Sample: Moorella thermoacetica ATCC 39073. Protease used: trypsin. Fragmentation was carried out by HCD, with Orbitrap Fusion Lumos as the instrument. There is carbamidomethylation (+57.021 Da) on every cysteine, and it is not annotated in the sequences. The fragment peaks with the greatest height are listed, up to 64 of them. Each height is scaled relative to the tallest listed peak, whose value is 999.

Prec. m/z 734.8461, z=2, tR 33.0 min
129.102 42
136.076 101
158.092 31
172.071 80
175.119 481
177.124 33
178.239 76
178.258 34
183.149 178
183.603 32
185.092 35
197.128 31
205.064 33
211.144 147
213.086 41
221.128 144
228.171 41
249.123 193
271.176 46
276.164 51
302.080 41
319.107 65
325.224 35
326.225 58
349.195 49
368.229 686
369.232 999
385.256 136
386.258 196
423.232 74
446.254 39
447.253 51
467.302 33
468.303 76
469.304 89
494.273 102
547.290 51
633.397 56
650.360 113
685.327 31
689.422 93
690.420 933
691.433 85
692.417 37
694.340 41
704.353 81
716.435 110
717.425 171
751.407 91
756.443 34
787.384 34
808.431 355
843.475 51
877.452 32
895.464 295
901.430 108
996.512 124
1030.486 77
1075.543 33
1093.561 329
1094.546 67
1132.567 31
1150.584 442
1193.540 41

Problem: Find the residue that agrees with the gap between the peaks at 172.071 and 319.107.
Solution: The spacing of 147.036 matches methionine (M) with oxidation, whose residue mass is 147.035.

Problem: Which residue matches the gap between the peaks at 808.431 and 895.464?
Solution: A gap of 87.033 fits serine (S), residue mass 87.032.

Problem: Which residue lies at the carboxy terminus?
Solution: Arginine, R.

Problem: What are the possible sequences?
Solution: GNM[Oxidation]GPTSGTGVAFTR
Confidence: 99%

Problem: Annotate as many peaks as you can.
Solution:
| m/z | ion |
|---|---|
| 175.119 | y1 |
| 1150.584 | y12 |
| 808.431 | y8 |
| 1093.561 | y11 |
| 895.464 | y9 |
| 996.512 | y10 |
| 650.360 | y6 |
| 494.273 | y4 |
| 751.407 | y7 |
| 172.071 | b2 |
| 423.232 | y3 |
| 319.107 | b3 |
| 276.164 | y2 |
| 547.290 | y11++ |
| 302.080 | b3-NH3 |
| 1075.543 | y11-H2O |
| 877.452 | y9-H2O |
| 1132.567 | y12-H2O |
| 158.092 | y1-NH3 |

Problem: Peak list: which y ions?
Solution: y1, y2, y3, y4, y6, y7, y8, y9, y10, y11 and y12.

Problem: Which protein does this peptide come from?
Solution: Pyruvate, phosphate dikinase (Moth_0607, Q2RKV2), residues 246 to 260; the same sequence is also encoded elsewhere (other genes: 1).